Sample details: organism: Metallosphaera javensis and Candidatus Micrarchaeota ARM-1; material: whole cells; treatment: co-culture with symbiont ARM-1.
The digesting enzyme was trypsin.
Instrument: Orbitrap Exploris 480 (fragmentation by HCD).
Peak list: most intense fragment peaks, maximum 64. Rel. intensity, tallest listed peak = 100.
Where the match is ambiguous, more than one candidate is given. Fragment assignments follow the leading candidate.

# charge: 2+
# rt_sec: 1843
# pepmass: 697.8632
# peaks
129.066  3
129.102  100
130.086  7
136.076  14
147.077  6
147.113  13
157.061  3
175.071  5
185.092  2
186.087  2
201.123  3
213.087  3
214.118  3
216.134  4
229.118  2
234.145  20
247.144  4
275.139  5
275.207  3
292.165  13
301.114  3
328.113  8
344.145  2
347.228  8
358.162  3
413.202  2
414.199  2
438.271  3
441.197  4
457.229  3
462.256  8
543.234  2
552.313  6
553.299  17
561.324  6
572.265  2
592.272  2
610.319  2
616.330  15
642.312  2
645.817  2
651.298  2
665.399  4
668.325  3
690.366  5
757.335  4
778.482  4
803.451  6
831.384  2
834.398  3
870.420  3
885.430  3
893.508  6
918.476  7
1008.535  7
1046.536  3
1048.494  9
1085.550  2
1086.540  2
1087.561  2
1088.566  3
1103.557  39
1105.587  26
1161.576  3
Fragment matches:
mz,ion
129.102,y_1-H2O+
130.086,y_1-NH3+
136.076,Imm-Y
147.113,y_1+
186.087,internal-GQ
201.123,internal-IS
216.134,y_2-H2O+
229.118,internal-DL
234.145,y_2+
275.139,b_2-NH3+
292.165,b_2+
301.114,internal-GQD
344.145,internal-EVD
347.228,y_3+
358.162,internal-DLE
414.199,internal-GQDL
457.229,internal-DLEV
462.256,y_4+
561.324,y_5+
592.272,b_5+
616.330,y_11++
690.366,y_6+
803.451,y_7+
834.398,b_7+
918.476,y_8+
1046.536,y_9+
1048.494,b_9+
1085.550,y_10-H2O+
1086.540,y_10-NH3+
1103.557,y_10+
1161.576,b_10+
Top hit: YKGQDLEVDISK, firm
PTMs: none
Precursor error: +2.1 ppm
Explained intensity: 68%
Cleavages seen: 11 of 11
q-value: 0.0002
Stretches of unproven order: none